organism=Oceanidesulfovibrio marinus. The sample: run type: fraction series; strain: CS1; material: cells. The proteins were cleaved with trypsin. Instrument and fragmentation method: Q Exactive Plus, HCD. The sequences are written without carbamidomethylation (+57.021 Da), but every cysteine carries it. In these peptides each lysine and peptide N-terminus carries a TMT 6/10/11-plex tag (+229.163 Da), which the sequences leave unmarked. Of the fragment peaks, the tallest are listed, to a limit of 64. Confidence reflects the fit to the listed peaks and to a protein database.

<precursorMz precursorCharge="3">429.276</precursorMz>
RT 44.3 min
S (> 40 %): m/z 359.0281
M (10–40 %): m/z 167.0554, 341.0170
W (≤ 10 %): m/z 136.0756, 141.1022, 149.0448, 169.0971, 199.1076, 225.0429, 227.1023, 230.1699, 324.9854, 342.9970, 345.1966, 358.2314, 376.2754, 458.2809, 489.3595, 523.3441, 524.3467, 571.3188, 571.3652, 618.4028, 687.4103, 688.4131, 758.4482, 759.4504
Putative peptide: DLIPELK (confidence 55%); or DLLPEIK (confidence 35%)
Peaks accounted for, taking the likeliest candidate:
376.2754  y1
458.2809  b2
489.3595  y2
571.3652  b3
345.1966  b1
230.1699  cleaved tag
358.2314  y4(2+)
618.4028  y3